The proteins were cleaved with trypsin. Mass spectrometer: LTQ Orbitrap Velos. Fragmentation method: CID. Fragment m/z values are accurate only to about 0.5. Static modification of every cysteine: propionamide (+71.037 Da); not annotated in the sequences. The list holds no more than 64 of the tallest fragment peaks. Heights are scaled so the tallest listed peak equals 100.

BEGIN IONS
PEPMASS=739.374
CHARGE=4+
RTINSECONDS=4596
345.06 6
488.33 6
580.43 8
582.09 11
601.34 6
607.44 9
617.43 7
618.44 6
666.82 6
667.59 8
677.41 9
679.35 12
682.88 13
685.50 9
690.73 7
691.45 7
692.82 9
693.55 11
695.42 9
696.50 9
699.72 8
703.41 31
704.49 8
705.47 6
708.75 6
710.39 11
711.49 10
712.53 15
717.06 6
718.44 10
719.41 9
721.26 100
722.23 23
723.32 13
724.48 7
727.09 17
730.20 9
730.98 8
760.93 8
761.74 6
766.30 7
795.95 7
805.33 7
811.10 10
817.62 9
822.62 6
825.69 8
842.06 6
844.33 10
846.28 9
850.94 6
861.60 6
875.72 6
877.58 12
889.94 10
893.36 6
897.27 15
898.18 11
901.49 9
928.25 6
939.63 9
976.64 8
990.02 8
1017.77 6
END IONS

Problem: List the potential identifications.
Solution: LYDATEALVTVEEGVMAGGFGSGVLEALR [secure, 99%]

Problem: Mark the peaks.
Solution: y4 = 488.33, y12^2 = 582.09, y5 = 601.34, y14^2 = 682.88, b6 = 693.55, y16^2 = 760.93, y17^2 = 825.69, b16^2 = 861.60, b8 = 877.58, y18^2 = 889.94, b17^2 = 897.27, y9 = 901.49, y19^2 = 939.63, b9 = 976.64, y20^2 = 990.02